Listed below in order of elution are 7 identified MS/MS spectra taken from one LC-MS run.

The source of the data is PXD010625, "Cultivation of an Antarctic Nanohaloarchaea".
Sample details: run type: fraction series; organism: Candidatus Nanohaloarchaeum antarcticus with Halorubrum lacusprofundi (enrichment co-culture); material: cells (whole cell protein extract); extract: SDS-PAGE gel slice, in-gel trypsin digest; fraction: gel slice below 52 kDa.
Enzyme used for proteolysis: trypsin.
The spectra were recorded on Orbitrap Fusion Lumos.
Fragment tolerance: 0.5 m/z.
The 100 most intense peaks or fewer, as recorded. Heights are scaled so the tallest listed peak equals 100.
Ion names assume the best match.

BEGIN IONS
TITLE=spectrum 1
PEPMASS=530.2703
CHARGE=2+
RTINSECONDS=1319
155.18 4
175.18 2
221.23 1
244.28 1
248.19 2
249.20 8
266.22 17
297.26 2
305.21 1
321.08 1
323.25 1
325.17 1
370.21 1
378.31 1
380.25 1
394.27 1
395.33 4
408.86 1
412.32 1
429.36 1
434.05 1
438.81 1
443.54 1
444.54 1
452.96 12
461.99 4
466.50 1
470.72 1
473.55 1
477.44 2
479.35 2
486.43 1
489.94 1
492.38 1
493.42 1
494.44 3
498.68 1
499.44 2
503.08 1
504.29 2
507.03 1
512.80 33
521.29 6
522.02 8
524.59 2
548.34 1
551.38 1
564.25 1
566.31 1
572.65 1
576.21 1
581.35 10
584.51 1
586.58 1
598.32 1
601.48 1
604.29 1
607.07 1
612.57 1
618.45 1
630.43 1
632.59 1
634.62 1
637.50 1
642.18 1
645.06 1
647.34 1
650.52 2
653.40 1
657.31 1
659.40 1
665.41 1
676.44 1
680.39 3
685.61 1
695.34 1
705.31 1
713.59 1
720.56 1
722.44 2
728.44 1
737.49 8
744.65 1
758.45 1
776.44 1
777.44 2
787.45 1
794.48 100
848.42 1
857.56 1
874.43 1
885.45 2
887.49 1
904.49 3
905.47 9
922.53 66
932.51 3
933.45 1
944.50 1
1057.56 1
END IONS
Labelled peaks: y(3) +GYR (395.33), y(4) +V (494.44), y(5) +S (581.35), y(6) +V (680.39), y(7) +G (737.49), y(8) +G (794.48), y(9) +Q (922.53), y(9) 2+ (461.99), b(2) +HQ (266.22), b(8) (722.44), y(4)-NH3 (477.44), y(9)-H2O (904.49), y(9)-NH3 (905.47), y(9)-H2O 2+ (452.96), b(2)-H2O (248.19), b(2)-NH3 (249.20), prec-H2O 2+ (521.29)
Best hit: HQGGVSVGYR (confidence 99%)

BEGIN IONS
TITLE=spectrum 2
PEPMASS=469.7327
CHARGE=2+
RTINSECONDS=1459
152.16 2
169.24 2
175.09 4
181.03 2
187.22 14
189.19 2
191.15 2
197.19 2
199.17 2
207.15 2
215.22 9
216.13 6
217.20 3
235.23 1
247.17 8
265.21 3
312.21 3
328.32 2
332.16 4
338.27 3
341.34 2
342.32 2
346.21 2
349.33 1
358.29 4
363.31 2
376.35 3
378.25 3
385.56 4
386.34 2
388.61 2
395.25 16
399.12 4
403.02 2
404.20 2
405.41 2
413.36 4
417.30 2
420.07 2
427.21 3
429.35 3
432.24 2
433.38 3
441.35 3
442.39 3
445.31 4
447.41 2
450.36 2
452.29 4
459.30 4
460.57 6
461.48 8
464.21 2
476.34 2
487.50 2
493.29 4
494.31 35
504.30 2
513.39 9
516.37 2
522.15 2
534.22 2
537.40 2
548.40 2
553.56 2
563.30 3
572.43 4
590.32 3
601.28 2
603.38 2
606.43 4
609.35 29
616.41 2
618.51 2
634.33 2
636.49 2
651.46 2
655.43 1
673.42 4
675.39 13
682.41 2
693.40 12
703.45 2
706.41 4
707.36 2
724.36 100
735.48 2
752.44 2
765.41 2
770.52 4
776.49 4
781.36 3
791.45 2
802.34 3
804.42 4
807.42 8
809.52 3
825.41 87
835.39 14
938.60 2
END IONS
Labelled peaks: y(1) +R (175.09), y(2) +Y (338.27), y(3) +G (395.25), y(4) +V (494.31), y(5) +D (609.35), y(6) +D (724.36), y(7) +T (825.41), b(2) +LT (215.22), b(4) +DD (445.31), y(3)-NH3 (378.25), y(4)-H2O (476.34), y(6)-H2O (706.41), y(7)-H2O (807.42), b(2)-H2O (197.19), b(3)-H2O (312.21), b(4)-H2O (427.21), a(2) (187.22)
Best hit: LTDDVGYR (confidence 99%)

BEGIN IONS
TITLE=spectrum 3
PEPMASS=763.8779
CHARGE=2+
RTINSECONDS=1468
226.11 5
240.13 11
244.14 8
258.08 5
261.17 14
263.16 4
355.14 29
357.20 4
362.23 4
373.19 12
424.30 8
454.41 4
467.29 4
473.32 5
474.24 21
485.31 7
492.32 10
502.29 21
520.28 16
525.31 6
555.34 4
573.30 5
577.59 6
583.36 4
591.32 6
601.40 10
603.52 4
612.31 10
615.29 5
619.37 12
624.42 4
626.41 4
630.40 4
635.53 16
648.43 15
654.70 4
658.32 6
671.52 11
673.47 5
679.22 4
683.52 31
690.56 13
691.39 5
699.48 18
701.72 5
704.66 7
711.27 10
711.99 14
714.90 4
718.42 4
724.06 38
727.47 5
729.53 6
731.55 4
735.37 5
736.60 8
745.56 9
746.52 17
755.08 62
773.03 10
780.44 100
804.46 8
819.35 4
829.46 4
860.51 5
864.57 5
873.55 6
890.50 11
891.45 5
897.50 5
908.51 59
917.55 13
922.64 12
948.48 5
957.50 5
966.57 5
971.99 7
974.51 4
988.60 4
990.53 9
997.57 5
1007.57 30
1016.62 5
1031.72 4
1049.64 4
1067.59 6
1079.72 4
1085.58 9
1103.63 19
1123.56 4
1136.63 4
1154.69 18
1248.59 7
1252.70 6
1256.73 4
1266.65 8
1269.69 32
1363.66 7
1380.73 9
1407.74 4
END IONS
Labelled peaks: y(2) +NK (261.17), y(3) +Y (424.30), y(4) +T (525.31), y(5) +S (612.31), y(6) +A (683.52), y(7) +P (780.44), y(8) +K (908.51), y(9) +V (1007.57), y(10) +F (1154.69), y(11) +D (1269.69), y(11) 2+ (635.53), y(12) 2+ +Q (699.48), b(2) +EQ (258.08), b(3) +D (373.19), b(4) +F (520.28), b(5) +V (619.37), b(10) (1103.63), b(11) +Y (1266.65), b(12) +N (1380.73), y(2)-NH3 (244.14), y(8)-H2O (890.50), y(9)-NH3 (990.53), y(10)-H2O (1136.63), y(11)-NH3 (1252.70), y(12)-H2O 2+ (690.56), b(2)-H2O (240.13), b(3)-H2O (355.14), b(4)-H2O (502.29), b(5)-H2O (601.40), b(8)-H2O (897.50), b(10)-H2O (1085.58), b(11)-H2O (1248.59), b(12)-NH3 (1363.66), a(4) (492.32), a(5) (591.32), a(9) (974.51), prec-H2O 2+ (755.08)
Best hit: EQDFVKPASTYNK (confidence 99%)

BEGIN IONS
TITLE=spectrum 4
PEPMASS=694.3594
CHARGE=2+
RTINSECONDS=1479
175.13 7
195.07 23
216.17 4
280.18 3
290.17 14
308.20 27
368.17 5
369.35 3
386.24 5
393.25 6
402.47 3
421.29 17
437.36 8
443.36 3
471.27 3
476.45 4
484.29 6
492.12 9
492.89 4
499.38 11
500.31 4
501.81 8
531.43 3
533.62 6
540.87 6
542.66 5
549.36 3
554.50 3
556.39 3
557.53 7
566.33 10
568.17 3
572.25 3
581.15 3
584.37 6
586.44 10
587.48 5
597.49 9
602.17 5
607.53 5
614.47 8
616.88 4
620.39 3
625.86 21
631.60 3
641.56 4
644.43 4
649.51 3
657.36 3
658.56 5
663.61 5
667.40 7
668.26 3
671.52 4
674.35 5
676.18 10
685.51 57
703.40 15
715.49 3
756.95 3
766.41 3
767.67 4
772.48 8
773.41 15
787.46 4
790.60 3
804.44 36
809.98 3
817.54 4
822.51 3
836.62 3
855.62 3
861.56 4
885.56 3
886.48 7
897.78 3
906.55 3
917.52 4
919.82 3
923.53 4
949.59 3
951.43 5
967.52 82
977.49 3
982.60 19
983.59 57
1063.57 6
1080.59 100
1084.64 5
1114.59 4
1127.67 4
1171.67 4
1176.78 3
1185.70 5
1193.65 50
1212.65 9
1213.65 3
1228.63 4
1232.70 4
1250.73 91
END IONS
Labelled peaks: y(1) +R (175.13), y(3) +YV (437.36), y(4) +E (566.33), y(5) +H (703.40), y(6) +T (804.44), y(7) +Y (967.52), y(8) +I (1080.59), y(9) +I (1193.65), y(9) 2+ (597.49), y(10) +G (1250.73), y(10) 2+ (625.86), b(2) +HG (195.07), b(3) +I (308.20), b(4) +I (421.29), b(5) +Y (584.37), b(7) +TH (822.51), b(8) +E (951.43), b(9) +Y (1114.59), b(10) +V (1213.65), y(4)-NH3 (549.36), y(6)-NH3 (787.46), y(7)-H2O (949.59), y(8)-NH3 (1063.57), y(10)-H2O (1232.70), b(3)-H2O (290.17), b(6)-H2O (667.40), a(3) (280.18), a(4) (393.25), a(5) (556.39), a(6) (657.36), a(8) (923.53), prec-H2O 2+ (685.51), b(6)-H2O M+1 (668.26)
Best hit: HGIIYTHEYVR (confidence 99%)

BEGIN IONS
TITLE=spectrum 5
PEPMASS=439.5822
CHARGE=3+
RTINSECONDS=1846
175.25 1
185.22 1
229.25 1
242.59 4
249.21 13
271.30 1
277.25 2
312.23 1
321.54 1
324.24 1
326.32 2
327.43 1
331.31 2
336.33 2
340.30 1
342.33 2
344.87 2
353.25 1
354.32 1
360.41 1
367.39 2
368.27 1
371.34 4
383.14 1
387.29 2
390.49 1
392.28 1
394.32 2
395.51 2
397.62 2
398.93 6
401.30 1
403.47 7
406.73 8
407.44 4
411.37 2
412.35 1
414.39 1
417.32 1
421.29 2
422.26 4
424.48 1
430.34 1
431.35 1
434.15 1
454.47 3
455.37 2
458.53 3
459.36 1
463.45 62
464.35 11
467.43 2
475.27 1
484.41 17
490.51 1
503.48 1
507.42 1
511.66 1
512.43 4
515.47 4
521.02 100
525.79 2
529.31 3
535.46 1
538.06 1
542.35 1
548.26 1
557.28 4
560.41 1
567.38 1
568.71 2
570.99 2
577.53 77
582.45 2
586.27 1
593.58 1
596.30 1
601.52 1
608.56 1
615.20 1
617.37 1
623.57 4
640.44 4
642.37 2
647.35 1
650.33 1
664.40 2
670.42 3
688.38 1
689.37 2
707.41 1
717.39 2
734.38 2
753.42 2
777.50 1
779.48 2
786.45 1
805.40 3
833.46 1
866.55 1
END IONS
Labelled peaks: y(4) (484.41), y(6) +GV (640.44), y(7) 2+ +R (398.93), y(8) 2+ +E (463.45), y(9) 2+ +D (521.02), y(10) 2+ +L (577.53), b(6) (734.38), b(9) 2+ +VPV (515.47), a(2) (249.21)
Best hit: YLDERGVPVRL (confidence 99%)

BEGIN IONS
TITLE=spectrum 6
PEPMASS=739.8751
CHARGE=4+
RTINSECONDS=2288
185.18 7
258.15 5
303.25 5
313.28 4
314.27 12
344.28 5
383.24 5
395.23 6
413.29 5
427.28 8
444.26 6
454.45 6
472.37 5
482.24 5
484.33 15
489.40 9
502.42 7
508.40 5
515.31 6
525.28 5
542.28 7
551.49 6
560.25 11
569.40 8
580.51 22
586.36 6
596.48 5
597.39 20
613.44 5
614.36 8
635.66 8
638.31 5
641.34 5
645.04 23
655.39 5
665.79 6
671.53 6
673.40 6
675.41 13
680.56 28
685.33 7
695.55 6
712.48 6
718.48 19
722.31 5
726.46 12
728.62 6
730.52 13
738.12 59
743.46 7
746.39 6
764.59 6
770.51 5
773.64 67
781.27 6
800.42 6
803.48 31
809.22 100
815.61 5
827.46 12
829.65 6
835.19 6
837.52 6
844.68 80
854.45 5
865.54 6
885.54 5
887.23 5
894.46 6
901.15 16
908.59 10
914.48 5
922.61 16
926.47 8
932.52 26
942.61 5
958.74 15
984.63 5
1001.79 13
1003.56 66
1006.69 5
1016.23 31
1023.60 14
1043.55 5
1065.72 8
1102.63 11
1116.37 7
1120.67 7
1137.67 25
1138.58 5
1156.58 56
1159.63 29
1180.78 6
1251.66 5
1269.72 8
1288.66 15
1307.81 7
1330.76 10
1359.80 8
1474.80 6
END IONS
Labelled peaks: y(2) +KR (303.25), y(4) +GE (489.40), y(6) +SV (675.41), y(7) +A (746.39), y(8) +G (803.48), y(9) +E (932.52), y(10) +A (1003.56), y(11) +V (1102.63), y(12) +G (1159.63), y(12) 2+ (580.51), y(13) +E (1288.66), y(13) 2+ (645.04), y(14) +A (1359.80), y(14) 2+ (680.56), y(15) +D (1474.80), y(16) 2+ +A (773.64), y(17) 2+ +A (809.22), y(18) 2+ +A (844.68), y(19) 2+ +L (901.15), y(20) 2+ +D (958.74), y(21) 2+ +D (1016.23), y(22) 2+ +V (1065.72), y(24) 2+ +ET (1180.78), b(2) +LA (185.18), b(3) +E (314.27), b(4) +I (427.28), b(5) +G (484.33), b(6) +I (597.39), b(7) +E (726.46), b(8) +T (827.46), b(9) +V (926.47), b(11) +DD (1156.58), b(12) +L (1269.72), y(9)-H2O (914.48), b(9)-H2O (908.59), b(10)-H2O (1023.60), b(12)-H2O (1251.66), a(6) (569.40)
Best hit: LAEIGIETVDDLAAADAEGVAEGASVGEKR (confidence 99%)

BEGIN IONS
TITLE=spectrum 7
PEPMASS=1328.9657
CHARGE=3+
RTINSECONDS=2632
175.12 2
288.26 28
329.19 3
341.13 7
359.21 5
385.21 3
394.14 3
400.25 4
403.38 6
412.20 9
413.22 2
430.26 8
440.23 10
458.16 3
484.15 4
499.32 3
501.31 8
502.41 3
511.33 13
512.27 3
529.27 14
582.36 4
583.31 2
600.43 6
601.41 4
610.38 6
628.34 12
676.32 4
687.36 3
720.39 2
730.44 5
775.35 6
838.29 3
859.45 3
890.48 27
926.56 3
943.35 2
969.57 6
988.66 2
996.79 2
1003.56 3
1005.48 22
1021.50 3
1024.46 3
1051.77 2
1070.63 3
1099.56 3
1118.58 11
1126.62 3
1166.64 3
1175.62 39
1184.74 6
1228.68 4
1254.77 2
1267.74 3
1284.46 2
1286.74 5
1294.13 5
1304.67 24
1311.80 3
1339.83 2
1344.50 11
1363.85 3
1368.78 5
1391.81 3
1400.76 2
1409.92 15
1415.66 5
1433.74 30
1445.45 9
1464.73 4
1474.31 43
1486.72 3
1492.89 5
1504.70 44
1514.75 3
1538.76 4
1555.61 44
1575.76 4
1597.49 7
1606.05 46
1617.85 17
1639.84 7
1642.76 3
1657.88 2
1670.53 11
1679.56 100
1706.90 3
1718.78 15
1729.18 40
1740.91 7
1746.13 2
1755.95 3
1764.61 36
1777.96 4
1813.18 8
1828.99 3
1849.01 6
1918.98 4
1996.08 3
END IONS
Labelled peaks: y(1) +R (175.12), y(2) +L (288.26), y(3) +D (403.38), y(6) +EVV (730.44), y(7) +C[+57.0215] (890.48), y(8) +D (1005.48), y(9) +I (1118.58), y(10) +G (1175.62), y(11) +E (1304.67), y(12) +E (1433.74), y(13) +A (1504.70), y(14) +L (1617.85), y(15) +T (1718.78), y(17) +AE (1918.98), y(24) 2+ (1344.50), y(25) 2+ +M (1409.92), y(26) 2+ +A (1445.45), y(28) 2+ +YG (1555.61), y(29) 2+ +T (1606.05), y(30) 2+ +F (1679.56), y(31) 2+ +V (1729.18), y(32) 2+ +A (1764.61), b(4) (359.21), b(5) +V (458.16), b(6) +A (529.27), b(7) +V (628.34), b(8) +F (775.35), b(19) (1996.08), b(23) 2+ (1184.74), y(3)-H2O (385.21), y(12)-H2O (1415.66), y(13)-H2O (1486.72), y(25)-H2O 2+ (1400.76), y(30)-H2O 2+ (1670.53), b(4)-H2O (341.13), b(5)-H2O (440.23), b(6)-H2O (511.33), b(7)-H2O (610.38), b(10)-H2O (1021.50), b(15)-NH3 (1538.76), a(5) (430.26), a(6) (501.31), b(6)-H2O M+1 (512.27)
Best hit: EGGDVAVFTYGAMTRPTLEAAETLAEEGIDC[+57.0215]EVVDLR (confidence 99%)